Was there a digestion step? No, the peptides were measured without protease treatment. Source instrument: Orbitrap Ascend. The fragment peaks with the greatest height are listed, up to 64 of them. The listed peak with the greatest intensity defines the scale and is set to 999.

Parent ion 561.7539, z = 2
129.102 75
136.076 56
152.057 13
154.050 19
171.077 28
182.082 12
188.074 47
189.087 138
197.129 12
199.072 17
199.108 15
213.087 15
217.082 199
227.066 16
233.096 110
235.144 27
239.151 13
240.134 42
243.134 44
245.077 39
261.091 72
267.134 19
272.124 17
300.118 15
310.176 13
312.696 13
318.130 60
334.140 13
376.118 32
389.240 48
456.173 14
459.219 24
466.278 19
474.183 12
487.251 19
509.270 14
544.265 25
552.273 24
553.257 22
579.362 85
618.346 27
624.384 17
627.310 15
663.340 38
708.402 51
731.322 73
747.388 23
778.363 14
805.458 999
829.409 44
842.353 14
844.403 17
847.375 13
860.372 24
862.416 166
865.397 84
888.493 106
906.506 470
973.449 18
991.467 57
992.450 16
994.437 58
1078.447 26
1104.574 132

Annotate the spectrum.
233.096 → a2
243.134 → y2-18
261.091 → b2
376.118 → b3
389.240 → y3
618.346 → y5
747.388 → y6
844.403 → y7-18
862.416 → y7
973.449 → y8-18
991.467 → y8

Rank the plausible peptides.
MEDETQKEL
Match probability: 98%
Likely co-fragmented peptide: SETPEIRKY [z=2] - y1 182.082, b2 217.082, y2 310.176, b3 318.130, y3 466.278, y4 579.362, y5 708.402, y6 805.458, y7 906.506